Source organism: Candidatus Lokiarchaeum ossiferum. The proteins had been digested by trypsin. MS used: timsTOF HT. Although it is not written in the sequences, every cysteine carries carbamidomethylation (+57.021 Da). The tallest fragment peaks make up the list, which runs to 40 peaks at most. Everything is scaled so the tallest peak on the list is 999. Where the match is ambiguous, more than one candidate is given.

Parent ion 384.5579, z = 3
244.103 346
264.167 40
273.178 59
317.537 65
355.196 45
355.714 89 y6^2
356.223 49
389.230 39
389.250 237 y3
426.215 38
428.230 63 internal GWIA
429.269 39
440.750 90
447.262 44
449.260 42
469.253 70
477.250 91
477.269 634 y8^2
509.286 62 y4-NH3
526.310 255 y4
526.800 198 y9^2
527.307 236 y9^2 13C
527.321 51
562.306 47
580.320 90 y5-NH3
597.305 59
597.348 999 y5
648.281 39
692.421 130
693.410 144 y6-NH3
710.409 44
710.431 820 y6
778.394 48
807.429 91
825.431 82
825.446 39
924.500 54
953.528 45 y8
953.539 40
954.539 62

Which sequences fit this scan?
VVGWIAHNKK
Certainty: 99%
Other contenders: none

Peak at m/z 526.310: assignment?
m/z 526.310 is due to y4, that is, the last 4 residues (HNKK), charge 1+.